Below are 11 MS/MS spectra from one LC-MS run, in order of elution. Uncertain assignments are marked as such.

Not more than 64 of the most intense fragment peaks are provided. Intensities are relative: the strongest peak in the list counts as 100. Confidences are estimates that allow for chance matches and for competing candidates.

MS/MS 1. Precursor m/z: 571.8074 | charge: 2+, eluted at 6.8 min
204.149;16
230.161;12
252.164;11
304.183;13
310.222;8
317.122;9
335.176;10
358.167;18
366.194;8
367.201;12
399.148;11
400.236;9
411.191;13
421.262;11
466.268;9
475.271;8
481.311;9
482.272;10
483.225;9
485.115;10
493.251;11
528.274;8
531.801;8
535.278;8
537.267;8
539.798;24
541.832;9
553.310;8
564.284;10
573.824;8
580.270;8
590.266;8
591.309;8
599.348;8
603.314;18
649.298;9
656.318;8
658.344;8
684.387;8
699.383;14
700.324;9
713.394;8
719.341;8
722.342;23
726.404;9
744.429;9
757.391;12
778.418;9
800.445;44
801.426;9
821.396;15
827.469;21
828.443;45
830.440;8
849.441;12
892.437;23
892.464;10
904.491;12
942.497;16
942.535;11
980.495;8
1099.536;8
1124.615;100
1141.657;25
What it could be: {"HLAVLDEAM[+15.9949]K": "90%"}
Intensity explained: 19%
Peak labels:
204.149;16 <none>
230.161;12 <none>
252.164;11 <none>
304.183;13 <none>
310.222;8 <none>
317.122;9 <none>
335.176;10 <none>
358.167;18 <none>
366.194;8 <none>
367.201;12 <none>
399.148;11 <none>
400.236;9 <none>
411.191;13 <none>
421.262;11 <b4>
466.268;9 <none>
475.271;8 <none>
481.311;9 <none>
482.272;10 <none>
483.225;9 <none>
485.115;10 <none>
493.251;11 <none>
528.274;8 <none>
531.801;8 <none>
535.278;8 <none>
537.267;8 <none>
539.798;24 <p-CH4SO 2+>
541.832;9 <none>
553.310;8 <none>
564.284;10 <none>
573.824;8 <none>
580.270;8 <none>
590.266;8 <none>
591.309;8 <none>
599.348;8 <none>
603.314;18 <none>
649.298;9 <none>
656.318;8 <none>
658.344;8 <y6-CH4SO>
684.387;8 <none>
699.383;14 <none>
700.324;9 <none>
713.394;8 <none>
719.341;8 <none>
722.342;23 <y6>
726.404;9 <none>
744.429;9 <none>
757.391;12 <none>
778.418;9 <b7>
800.445;44 <none>
801.426;9 <none>
821.396;15 <y7>
827.469;21 <none>
828.443;45 <y8-CH4SO>
830.440;8 <none>
849.441;12 <b8>
892.437;23 <y8>
892.464;10 <none>
904.491;12 <none>
942.497;16 <none>
942.535;11 <none>
980.495;8 <none>
1099.536;8 <none>
1124.615;100 <none>
1141.657;25 <none>

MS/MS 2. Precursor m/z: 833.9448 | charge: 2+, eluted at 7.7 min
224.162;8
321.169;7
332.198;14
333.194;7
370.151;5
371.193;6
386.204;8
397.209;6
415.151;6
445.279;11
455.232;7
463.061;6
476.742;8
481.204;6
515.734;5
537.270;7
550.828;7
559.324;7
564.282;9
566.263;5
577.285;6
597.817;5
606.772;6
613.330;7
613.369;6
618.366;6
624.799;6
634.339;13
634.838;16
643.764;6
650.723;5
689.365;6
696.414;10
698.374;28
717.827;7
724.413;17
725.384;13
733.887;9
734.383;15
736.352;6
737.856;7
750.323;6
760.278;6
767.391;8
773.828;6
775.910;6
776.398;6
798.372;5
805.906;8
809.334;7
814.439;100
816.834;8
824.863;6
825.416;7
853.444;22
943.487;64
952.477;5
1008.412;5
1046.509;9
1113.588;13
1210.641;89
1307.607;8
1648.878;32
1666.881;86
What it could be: {"VTAQGPGLEPTGNIANK": "99%"}
Intensity explained: 64%
Peak labels:
224.162;8 <none>
321.169;7 <none>
332.198;14 <y3>
333.194;7 <none>
370.151;5 <none>
371.193;6 <none>
386.204;8 <int. TGNI>
397.209;6 <int. PGLE>
415.151;6 <none>
445.279;11 <y4>
455.232;7 <none>
463.061;6 <none>
476.742;8 <none>
481.204;6 <none>
515.734;5 <none>
537.270;7 <b6-NH3>
550.828;7 <none>
559.324;7 <y5>
564.282;9 <none>
566.263;5 <none>
577.285;6 <none>
597.817;5 <none>
606.772;6 <none>
613.330;7 <none>
613.369;6 <none>
618.366;6 <none>
624.799;6 <none>
634.339;13 <y13 2+>
634.838;16 <y13 2+ 13C>
643.764;6 <none>
650.723;5 <none>
689.365;6 <y14-H2O 2+>
696.414;10 <none>
698.374;28 <y14 2+>
717.827;7 <none>
724.413;17 <b8>
725.384;13 <y15-NH3 2+>
733.887;9 <y15 2+>
734.383;15 <y15 2+ 13C>
736.352;6 <none>
737.856;7 <none>
750.323;6 <none>
760.278;6 <none>
767.391;8 <none>
773.828;6 <none>
775.910;6 <none>
776.398;6 <none>
798.372;5 <none>
805.906;8 <none>
809.334;7 <none>
814.439;100 <y8>
816.834;8 <none>
824.863;6 <none>
825.416;7 <p-NH3 2+>
853.444;22 <b9>
943.487;64 <y9>
952.477;5 <none>
1008.412;5 <none>
1046.509;9 <none>
1113.588;13 <y11>
1210.641;89 <y12>
1307.607;8 <none>
1648.878;32 <none>
1666.881;86 <p>

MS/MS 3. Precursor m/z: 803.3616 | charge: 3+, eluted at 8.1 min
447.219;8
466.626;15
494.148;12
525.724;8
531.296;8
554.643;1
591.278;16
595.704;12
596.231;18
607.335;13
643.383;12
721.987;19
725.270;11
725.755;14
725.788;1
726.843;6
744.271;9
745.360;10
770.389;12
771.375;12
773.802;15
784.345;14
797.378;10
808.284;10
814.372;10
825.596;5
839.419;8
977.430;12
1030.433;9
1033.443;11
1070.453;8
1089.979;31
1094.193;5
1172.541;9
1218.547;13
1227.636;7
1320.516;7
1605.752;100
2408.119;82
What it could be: {"TQINNNEYSQDFDAYNTKDK": "90%"}
Intensity explained: 12%
Peak labels:
447.219;8 <none>
466.626;15 <none>
494.148;12 <none>
525.724;8 <none>
531.296;8 <none>
554.643;1 <none>
591.278;16 <none>
595.704;12 <none>
596.231;18 <none>
607.335;13 <none>
643.383;12 <none>
721.987;19 <none>
725.270;11 <none>
725.755;14 <none>
725.788;1 <none>
726.843;6 <none>
744.271;9 <none>
745.360;10 <none>
770.389;12 <none>
771.375;12 <none>
773.802;15 <none>
784.345;14 <none>
797.378;10 <none>
808.284;10 <none>
814.372;10 <b7>
825.596;5 <none>
839.419;8 <y7>
977.430;12 <b8>
1030.433;9 <none>
1033.443;11 <y17 2+>
1070.453;8 <none>
1089.979;31 <y18 2+>
1094.193;5 <none>
1172.541;9 <none>
1218.547;13 <none>
1227.636;7 <none>
1320.516;7 <none>
1605.752;100 <none>
2408.119;82 <none>

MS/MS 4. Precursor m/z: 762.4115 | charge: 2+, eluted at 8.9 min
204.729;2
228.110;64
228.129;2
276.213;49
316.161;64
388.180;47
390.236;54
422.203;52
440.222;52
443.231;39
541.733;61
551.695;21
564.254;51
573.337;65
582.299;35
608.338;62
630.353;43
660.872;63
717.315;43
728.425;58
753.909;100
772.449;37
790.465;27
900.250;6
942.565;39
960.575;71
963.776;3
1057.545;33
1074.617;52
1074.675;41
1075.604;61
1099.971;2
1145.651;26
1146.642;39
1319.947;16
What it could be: {"GFSSANGITVSLDKK": "90%"}
Intensity explained: 32%
Peak labels:
204.729;2 <none>
228.110;64 <none>
228.129;2 <none>
276.213;49 <none>
316.161;64 <none>
388.180;47 <none>
390.236;54 <y3>
422.203;52 <none>
440.222;52 <none>
443.231;39 <none>
541.733;61 <none>
551.695;21 <none>
564.254;51 <none>
573.337;65 <y11 2+>
582.299;35 <none>
608.338;62 <y12-NH3 2+>
630.353;43 <none>
660.872;63 <none>
717.315;43 <b8-NH3>
728.425;58 <none>
753.909;100 <none>
772.449;37 <y7-H2O>
790.465;27 <y7>
900.250;6 <none>
942.565;39 <y9-H2O>
960.575;71 <y9>
963.776;3 <none>
1057.545;33 <none>
1074.617;52 <y10>
1074.675;41 <none>
1075.604;61 <none>
1099.971;2 <none>
1145.651;26 <y11>
1146.642;39 <none>
1319.947;16 <none>

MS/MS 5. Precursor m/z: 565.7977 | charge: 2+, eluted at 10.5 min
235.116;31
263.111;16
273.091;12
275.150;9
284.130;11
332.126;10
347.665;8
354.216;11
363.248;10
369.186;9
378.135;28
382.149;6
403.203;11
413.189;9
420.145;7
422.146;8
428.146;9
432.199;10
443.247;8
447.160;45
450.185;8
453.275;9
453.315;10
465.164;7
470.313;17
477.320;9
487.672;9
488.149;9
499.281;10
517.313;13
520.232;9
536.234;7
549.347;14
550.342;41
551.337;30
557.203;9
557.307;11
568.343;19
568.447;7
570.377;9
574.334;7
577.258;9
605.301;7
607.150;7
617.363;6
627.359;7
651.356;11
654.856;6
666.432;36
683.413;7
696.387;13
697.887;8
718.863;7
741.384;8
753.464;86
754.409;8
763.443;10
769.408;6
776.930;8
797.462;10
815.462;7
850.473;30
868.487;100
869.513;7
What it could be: {"DFDSVPPVVR": "90%"}
Intensity explained: 39%
Peak labels:
235.116;31 <none>
263.111;16 <none>
273.091;12 <none>
275.150;9 <none>
284.130;11 <none>
332.126;10 <none>
347.665;8 <none>
354.216;11 <none>
363.248;10 <none>
369.186;9 <none>
378.135;28 <b3>
382.149;6 <none>
403.203;11 <none>
413.189;9 <none>
420.145;7 <none>
422.146;8 <none>
428.146;9 <none>
432.199;10 <none>
443.247;8 <none>
447.160;45 <none>
450.185;8 <none>
453.275;9 <y4-NH3>
453.315;10 <none>
465.164;7 <b4>
470.313;17 <y4>
477.320;9 <none>
487.672;9 <none>
488.149;9 <none>
499.281;10 <y9-H2O 2+>
517.313;13 <none>
520.232;9 <none>
536.234;7 <none>
549.347;14 <none>
550.342;41 <y5-NH3>
551.337;30 <none>
557.203;9 <none>
557.307;11 <none>
568.343;19 <none>
568.447;7 <none>
570.377;9 <none>
574.334;7 <none>
577.258;9 <none>
605.301;7 <none>
607.150;7 <none>
617.363;6 <none>
627.359;7 <none>
651.356;11 <none>
654.856;6 <none>
666.432;36 <y6>
683.413;7 <none>
696.387;13 <none>
697.887;8 <none>
718.863;7 <none>
741.384;8 <none>
753.464;86 <y7>
754.409;8 <none>
763.443;10 <none>
769.408;6 <none>
776.930;8 <none>
797.462;10 <none>
815.462;7 <none>
850.473;30 <y8-H2O>
868.487;100 <y8>
869.513;7 <none>

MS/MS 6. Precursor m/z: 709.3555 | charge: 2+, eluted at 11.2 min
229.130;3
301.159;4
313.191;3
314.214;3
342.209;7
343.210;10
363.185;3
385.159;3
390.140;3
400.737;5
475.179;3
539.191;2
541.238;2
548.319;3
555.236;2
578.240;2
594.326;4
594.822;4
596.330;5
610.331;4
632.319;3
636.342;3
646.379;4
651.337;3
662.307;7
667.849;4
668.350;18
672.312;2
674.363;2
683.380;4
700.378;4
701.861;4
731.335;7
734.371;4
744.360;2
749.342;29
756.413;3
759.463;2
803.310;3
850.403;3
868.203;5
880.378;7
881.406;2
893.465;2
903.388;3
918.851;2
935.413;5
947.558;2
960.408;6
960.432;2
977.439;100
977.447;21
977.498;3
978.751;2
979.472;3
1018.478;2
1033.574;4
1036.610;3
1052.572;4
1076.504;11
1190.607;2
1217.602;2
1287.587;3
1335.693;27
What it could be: {"DLLVPMSSTSPDR": "90%"}
Intensity explained: 43%
Peak labels:
229.130;3 <none>
301.159;4 <none>
313.191;3 <none>
314.214;3 <none>
342.209;7 <b3>
343.210;10 <none>
363.185;3 <none>
385.159;3 <none>
390.140;3 <none>
400.737;5 <none>
475.179;3 <none>
539.191;2 <none>
541.238;2 <none>
548.319;3 <none>
555.236;2 <none>
578.240;2 <none>
594.326;4 <none>
594.822;4 <none>
596.330;5 <none>
610.331;4 <none>
632.319;3 <none>
636.342;3 <none>
646.379;4 <none>
651.337;3 <none>
662.307;7 <y6>
667.849;4 <none>
668.350;18 <none>
672.312;2 <none>
674.363;2 <none>
683.380;4 <none>
700.378;4 <none>
701.861;4 <none>
731.335;7 <y7-H2O>
734.371;4 <none>
744.360;2 <none>
749.342;29 <y7>
756.413;3 <none>
759.463;2 <none>
803.310;3 <none>
850.403;3 <none>
868.203;5 <none>
880.378;7 <y8>
881.406;2 <none>
893.465;2 <none>
903.388;3 <none>
918.851;2 <none>
935.413;5 <none>
947.558;2 <none>
960.408;6 <y9-NH3>
960.432;2 <none>
977.439;100 <y9>
977.447;21 <none>
977.498;3 <none>
978.751;2 <none>
979.472;3 <none>
1018.478;2 <none>
1033.574;4 <none>
1036.610;3 <none>
1052.572;4 <none>
1076.504;11 <y10>
1190.607;2 <none>
1217.602;2 <none>
1287.587;3 <none>
1335.693;27 <none>

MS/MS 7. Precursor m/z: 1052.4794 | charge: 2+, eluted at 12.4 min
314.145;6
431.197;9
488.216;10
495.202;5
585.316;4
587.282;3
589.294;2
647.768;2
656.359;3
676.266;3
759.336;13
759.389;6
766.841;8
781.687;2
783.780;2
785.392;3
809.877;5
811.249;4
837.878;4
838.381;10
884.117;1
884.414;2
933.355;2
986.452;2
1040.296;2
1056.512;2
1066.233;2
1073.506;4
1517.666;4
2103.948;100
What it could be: {"[-17.0265]-QTFAGVPSMESGSGEAFHPGK": "90%"}
Intensity explained: 70%
Peak labels:
314.145;6 <none>
431.197;9 <b4>
488.216;10 <b5>
495.202;5 <none>
585.316;4 <y5>
587.282;3 <b6>
589.294;2 <none>
647.768;2 <none>
656.359;3 <y6>
676.266;3 <none>
759.336;13 <y15 2+>
759.389;6 <none>
766.841;8 <none>
781.687;2 <none>
783.780;2 <none>
785.392;3 <y7>
809.877;5 <none>
811.249;4 <none>
837.878;4 <none>
838.381;10 <none>
884.117;1 <none>
884.414;2 <b9-H2O>
933.355;2 <none>
986.452;2 <y10>
1040.296;2 <none>
1056.512;2 <none>
1066.233;2 <none>
1073.506;4 <y11>
1517.666;4 <y15>
2103.948;100 <p>

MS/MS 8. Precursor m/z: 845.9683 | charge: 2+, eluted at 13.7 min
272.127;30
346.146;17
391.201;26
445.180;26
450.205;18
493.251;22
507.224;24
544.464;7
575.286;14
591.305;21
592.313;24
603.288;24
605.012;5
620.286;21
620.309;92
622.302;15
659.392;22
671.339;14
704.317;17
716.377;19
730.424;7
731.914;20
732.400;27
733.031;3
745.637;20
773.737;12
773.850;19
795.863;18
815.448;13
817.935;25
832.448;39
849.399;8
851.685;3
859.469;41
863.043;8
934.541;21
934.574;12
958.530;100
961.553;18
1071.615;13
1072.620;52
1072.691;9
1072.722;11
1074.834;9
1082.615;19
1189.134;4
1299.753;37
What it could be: {"GATYNIIVEALKDQR": "90%"}
Intensity explained: 43%
Peak labels:
272.127;30 <none>
346.146;17 <none>
391.201;26 <int. YNI>
445.180;26 <none>
450.205;18 <none>
493.251;22 <none>
507.224;24 <b5>
544.464;7 <none>
575.286;14 <none>
591.305;21 <none>
592.313;24 <a6>
603.288;24 <b6-NH3>
605.012;5 <none>
620.286;21 <none>
620.309;92 <b6>
622.302;15 <none>
659.392;22 <y5>
671.339;14 <none>
704.317;17 <none>
716.377;19 <b7-NH3>
730.424;7 <y6>
731.914;20 <none>
732.400;27 <none>
733.031;3 <none>
745.637;20 <none>
773.737;12 <none>
773.850;19 <none>
795.863;18 <none>
815.448;13 <b8-NH3>
817.935;25 <none>
832.448;39 <b8>
849.399;8 <none>
851.685;3 <none>
859.469;41 <y7>
863.043;8 <none>
934.541;21 <none>
934.574;12 <none>
958.530;100 <y8>
961.553;18 <none>
1071.615;13 <y9>
1072.620;52 <none>
1072.691;9 <none>
1072.722;11 <none>
1074.834;9 <none>
1082.615;19 <none>
1189.134;4 <none>
1299.753;37 <none>

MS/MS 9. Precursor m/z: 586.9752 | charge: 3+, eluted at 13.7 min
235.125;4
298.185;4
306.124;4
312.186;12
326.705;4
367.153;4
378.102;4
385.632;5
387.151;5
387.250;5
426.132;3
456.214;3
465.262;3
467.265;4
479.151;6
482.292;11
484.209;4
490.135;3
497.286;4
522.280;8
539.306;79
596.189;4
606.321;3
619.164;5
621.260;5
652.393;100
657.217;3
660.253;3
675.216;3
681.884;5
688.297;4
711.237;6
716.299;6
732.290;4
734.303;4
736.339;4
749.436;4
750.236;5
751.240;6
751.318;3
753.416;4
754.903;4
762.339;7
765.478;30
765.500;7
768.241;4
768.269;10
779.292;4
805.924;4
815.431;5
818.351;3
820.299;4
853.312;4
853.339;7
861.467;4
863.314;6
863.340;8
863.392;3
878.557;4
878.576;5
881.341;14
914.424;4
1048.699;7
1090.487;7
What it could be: {"M[+15.9949]TMDDTGLLLIGGLHR": "45%", "MTM[+15.9949]DDTGLLLIGGLHR": "45%"}
The peaks do not settle the modification site.
Peak labels, taking the likeliest candidate:
235.125;4 <none>
298.185;4 <none>
306.124;4 <none>
312.186;12 <none>
326.705;4 <y6 2+>
367.153;4 <none>
378.102;4 <none>
385.632;5 <none>
387.151;5 <none>
387.250;5 <none>
426.132;3 <none>
456.214;3 <none>
465.262;3 <y4-NH3>
467.265;4 <none>
479.151;6 <none>
482.292;11 <y4>
484.209;4 <none>
490.135;3 <none>
497.286;4 <none>
522.280;8 <y5-NH3>
539.306;79 <y5>
596.189;4 <none>
606.321;3 <none>
619.164;5 <none>
621.260;5 <none>
652.393;100 <y6>
657.217;3 <none>
660.253;3 <none>
675.216;3 <none>
681.884;5 <y13-NH3 2+>
688.297;4 <none>
711.237;6 <b6>
716.299;6 <none>
732.290;4 <none>
734.303;4 <none>
736.339;4 <none>
749.436;4 <none>
750.236;5 <b7-H2O>
751.240;6 <none>
751.318;3 <none>
753.416;4 <none>
754.903;4 <none>
762.339;7 <none>
765.478;30 <y7>
765.500;7 <none>
768.241;4 <none>
768.269;10 <b7>
779.292;4 <none>
805.924;4 <none>
815.431;5 <none>
818.351;3 <none>
820.299;4 <none>
853.312;4 <none>
853.339;7 <none>
861.467;4 <none>
863.314;6 <none>
863.340;8 <b8-H2O>
863.392;3 <none>
878.557;4 <y8>
878.576;5 <none>
881.341;14 <b8>
914.424;4 <none>
1048.699;7 <none>
1090.487;7 <none>

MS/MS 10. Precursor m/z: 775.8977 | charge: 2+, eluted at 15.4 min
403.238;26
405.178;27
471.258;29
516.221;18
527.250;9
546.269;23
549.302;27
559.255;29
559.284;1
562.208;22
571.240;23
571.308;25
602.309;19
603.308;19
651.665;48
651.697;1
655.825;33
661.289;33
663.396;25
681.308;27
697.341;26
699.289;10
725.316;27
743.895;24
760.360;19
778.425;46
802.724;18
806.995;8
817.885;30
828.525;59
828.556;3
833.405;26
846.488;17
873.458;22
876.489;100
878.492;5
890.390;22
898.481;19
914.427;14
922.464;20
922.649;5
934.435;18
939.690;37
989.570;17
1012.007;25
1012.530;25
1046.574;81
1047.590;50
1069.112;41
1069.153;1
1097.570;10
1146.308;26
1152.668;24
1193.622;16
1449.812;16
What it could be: {"LEDM[+15.9949]GLVDLFSPAK": "90%"}
Intensity explained: 21%
Peak labels:
403.238;26 <none>
405.178;27 <none>
471.258;29 <none>
516.221;18 <none>
527.250;9 <none>
546.269;23 <none>
549.302;27 <y5>
559.255;29 <none>
559.284;1 <none>
562.208;22 <b5>
571.240;23 <none>
571.308;25 <none>
602.309;19 <none>
603.308;19 <none>
651.665;48 <none>
651.697;1 <none>
655.825;33 <none>
661.289;33 <none>
663.396;25 <none>
681.308;27 <none>
697.341;26 <none>
699.289;10 <none>
725.316;27 <none>
743.895;24 <p-CH4SO 2+>
760.360;19 <none>
778.425;46 <none>
802.724;18 <none>
806.995;8 <none>
817.885;30 <none>
828.525;59 <none>
828.556;3 <none>
833.405;26 <none>
846.488;17 <none>
873.458;22 <none>
876.489;100 <y8>
878.492;5 <none>
890.390;22 <none>
898.481;19 <none>
914.427;14 <none>
922.464;20 <none>
922.649;5 <none>
934.435;18 <none>
939.690;37 <none>
989.570;17 <y9>
1012.007;25 <none>
1012.530;25 <none>
1046.574;81 <y10>
1047.590;50 <none>
1069.112;41 <none>
1069.153;1 <none>
1097.570;10 <none>
1146.308;26 <none>
1152.668;24 <none>
1193.622;16 <y11>
1449.812;16 <none>

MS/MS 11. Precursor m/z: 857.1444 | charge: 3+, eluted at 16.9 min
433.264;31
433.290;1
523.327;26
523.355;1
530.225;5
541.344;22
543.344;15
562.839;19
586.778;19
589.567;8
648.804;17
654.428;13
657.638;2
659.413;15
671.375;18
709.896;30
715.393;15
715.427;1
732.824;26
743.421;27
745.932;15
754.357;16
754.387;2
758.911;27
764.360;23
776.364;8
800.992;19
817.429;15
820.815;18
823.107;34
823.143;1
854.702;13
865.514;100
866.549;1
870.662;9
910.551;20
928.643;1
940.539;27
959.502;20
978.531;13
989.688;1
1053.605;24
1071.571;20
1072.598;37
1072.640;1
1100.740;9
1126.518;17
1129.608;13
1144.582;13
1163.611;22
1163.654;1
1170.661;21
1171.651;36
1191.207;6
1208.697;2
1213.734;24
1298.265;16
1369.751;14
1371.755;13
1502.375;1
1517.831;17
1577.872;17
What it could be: {"LLTIDRDLMVAQFSTPNLPPSLK": "90%"}
Intensity explained: 34%
Peak labels:
433.264;31 <y8 2+>
433.290;1 <none>
523.327;26 <y5-H2O>
523.355;1 <none>
530.225;5 <none>
541.344;22 <y5>
543.344;15 <none>
562.839;19 <none>
586.778;19 <none>
589.567;8 <none>
648.804;17 <none>
654.428;13 <y6>
657.638;2 <none>
659.413;15 <none>
671.375;18 <none>
709.896;30 <none>
715.393;15 <none>
715.427;1 <none>
732.824;26 <none>
743.421;27 <none>
745.932;15 <none>
754.357;16 <none>
754.387;2 <none>
758.911;27 <b13 2+>
764.360;23 <none>
776.364;8 <none>
800.992;19 <none>
817.429;15 <none>
820.815;18 <none>
823.107;34 <none>
823.143;1 <none>
854.702;13 <none>
865.514;100 <y8>
866.549;1 <none>
870.662;9 <none>
910.551;20 <none>
928.643;1 <none>
940.539;27 <b8>
959.502;20 <none>
978.531;13 <none>
989.688;1 <none>
1053.605;24 <y10>
1071.571;20 <b9>
1072.598;37 <none>
1072.640;1 <none>
1100.740;9 <none>
1126.518;17 <none>
1129.608;13 <none>
1144.582;13 <none>
1163.611;22 <y21-NH3 2+>
1163.654;1 <none>
1170.661;21 <b10>
1171.651;36 <none>
1191.207;6 <none>
1208.697;2 <none>
1213.734;24 <none>
1298.265;16 <none>
1369.751;14 <b12>
1371.755;13 <none>
1502.375;1 <none>
1517.831;17 <none>
1577.872;17 <none>

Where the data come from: The protease here was trypsin.